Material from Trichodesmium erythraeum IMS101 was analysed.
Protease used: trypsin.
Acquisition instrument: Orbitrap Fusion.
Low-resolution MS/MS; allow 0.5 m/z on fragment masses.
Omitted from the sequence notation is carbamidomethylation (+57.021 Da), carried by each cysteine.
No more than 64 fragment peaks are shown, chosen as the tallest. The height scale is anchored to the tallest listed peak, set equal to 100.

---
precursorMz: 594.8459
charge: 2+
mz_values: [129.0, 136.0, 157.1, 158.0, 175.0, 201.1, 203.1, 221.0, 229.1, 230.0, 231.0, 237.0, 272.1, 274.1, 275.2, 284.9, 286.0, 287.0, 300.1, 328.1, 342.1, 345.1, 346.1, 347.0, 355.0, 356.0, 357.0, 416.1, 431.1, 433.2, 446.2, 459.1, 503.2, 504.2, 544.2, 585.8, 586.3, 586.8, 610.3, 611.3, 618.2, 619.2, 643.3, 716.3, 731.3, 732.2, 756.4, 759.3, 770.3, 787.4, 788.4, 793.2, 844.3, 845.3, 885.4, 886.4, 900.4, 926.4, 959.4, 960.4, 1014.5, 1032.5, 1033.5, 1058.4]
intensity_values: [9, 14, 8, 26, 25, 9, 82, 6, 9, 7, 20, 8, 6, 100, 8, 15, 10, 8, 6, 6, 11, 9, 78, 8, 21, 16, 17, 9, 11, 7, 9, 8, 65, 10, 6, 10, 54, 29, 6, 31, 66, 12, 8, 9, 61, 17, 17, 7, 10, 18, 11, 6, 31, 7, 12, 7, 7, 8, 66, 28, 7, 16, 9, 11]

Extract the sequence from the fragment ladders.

Converting the precursor at m/z 594.8459 (2+) to neutral mass gives 1187.677 Da.

With water plus a proton (19.018) as the starting point, the y ladder from the C-terminus reads:
y1 175.0: +156.0 = R
y ion 544.2: +369.2 = a gap, not read here
y ion 643.3: +99.1 = V
y ion 756.4: +113.1 = L/I
y ion 885.4: +129.0 = E
y ion 1032.5: +147.1 = F
Delta mass, final y ion to intact peptide (MH+): 156.2 = R

Stepping through the b ions from the N-terminus, beginning from a proton (1.007):
b ion 433.2: +432.2 = a gap, not read here
b ion 716.3: +283.1 = maybe P + W; order not shown
b ion 787.4: +71.1 = A
b ion 900.4: +113.0 = L/I
Gap between the last b ion and the whole peptide (MH+, less water): 270.3 = maybe N + R; order not shown

Given the precursor mass, the b ion at 716.3 and the y ion at 544.2 break bonds that are 70.8 apart: A
Given the precursor mass, the b ion at 900.4 and the y ion at 175.0 break bonds that are 114.3 apart: N

This spectrum was matched to RFELVAAINR, which has a computed mass of 1187.677 Da. The masses do not tell L from I, so that choice is not read from the ladders.

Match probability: 99%
Labelled peaks: 129.0 [a1], 157.1 [y1-H2O], 158.0 [y1-NH3], 175.0 [y1], 272.1 [y2-NH3], 416.1 [b3-NH3], 433.2 [b3], 544.2 [y5], 586.3 [prec-H2O++], 643.3 [y6], 716.3 [b6], 756.4 [y7], 759.3 [a7], 770.3 [b7-NH3], 787.4 [b7], 788.4 [b7 isotope], 885.4 [y8], 886.4 [y8 isotope], 900.4 [b8], 1032.5 [y9], 1033.5 [y9 isotope]